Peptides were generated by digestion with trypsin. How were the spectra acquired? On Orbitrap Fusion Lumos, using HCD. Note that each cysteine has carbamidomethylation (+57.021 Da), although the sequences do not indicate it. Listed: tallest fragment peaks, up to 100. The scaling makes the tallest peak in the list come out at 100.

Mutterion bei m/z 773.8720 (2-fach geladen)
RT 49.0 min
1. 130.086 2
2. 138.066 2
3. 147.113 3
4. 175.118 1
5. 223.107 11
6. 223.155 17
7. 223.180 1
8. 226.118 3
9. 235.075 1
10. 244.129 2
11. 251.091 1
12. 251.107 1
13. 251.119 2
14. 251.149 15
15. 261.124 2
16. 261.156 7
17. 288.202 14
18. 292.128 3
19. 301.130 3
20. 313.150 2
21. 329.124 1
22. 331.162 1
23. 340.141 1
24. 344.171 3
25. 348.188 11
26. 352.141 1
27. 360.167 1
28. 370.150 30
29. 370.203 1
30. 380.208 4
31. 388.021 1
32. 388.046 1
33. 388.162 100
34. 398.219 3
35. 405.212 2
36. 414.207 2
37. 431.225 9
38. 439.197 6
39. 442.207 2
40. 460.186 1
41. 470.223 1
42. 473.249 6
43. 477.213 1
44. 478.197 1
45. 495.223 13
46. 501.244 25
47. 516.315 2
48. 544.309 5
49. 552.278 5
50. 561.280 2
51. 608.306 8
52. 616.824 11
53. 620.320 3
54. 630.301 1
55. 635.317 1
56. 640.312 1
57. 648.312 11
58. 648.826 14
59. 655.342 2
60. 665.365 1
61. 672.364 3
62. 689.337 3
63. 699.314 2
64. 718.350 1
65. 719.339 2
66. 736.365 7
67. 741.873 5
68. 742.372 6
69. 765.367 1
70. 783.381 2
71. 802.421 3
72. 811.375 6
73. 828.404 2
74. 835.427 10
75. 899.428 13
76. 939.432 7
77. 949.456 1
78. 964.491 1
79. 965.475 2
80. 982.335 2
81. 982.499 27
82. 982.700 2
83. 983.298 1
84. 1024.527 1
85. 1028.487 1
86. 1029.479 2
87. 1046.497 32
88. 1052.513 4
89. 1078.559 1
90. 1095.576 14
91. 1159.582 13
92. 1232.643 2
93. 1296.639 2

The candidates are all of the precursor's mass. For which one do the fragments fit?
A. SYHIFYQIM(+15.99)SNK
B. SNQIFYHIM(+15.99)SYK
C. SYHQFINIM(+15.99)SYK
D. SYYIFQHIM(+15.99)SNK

Best fit: A
Match counts for b and y ions: 18 for A, 1 for B, 6 for C and 11 for D.

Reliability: 99%
Peak annotations:
147.113,y(1)
261.156,y(2)
348.188,y(3)
495.223,y(4)
608.306,y(5)
736.365,y(6)
899.428,y(7)
1046.497,y(8)
1159.582,y(9)
1296.639,y(10)
648.826,y(10)²⁺
388.162,b(3)
501.244,b(4)
648.312,b(5)
811.375,b(6)
939.432,b(7)
470.223,b(7)²⁺
1052.513,b(8)
130.086,y(1)-NH3
244.129,y(2)-NH3
331.162,y(3)-NH3
431.225,y(4)-CH4SO
477.213,y(4)-H2O
478.197,y(4)-NH3
544.309,y(5)-CH4SO
672.364,y(6)-CH4SO
718.350,y(6)-H2O
719.339,y(6)-NH3
835.427,y(7)-CH4SO
982.499,y(8)-CH4SO
1028.487,y(8)-H2O
1029.479,y(8)-NH3
1095.576,y(9)-CH4SO
1232.643,y(10)-CH4SO
616.824,y(10)-CH4SO²⁺
640.312,y(10)-NH3²⁺
370.150,b(3)-H2O
630.301,b(5)-H2O
223.107,a(2)
360.167,a(3)
473.249,a(4)
620.320,a(5)
783.381,a(6)
1024.527,a(8)
741.873,prec-CH4SO²⁺
765.367,prec-NH3²⁺
223.155,int(HI-CO)
235.075,int(M(+15.99)S)
251.149,int(HI)
261.124,int(IM(+15.99))
292.128,int(YQ)
301.130,int(YH)
398.219,int(HIF)
405.212,int(YQI)
439.197,int(FYQ)
552.278,int(IFYQ)
561.280,int(YHIF)
742.372,prec-CH4SO²⁺ isotope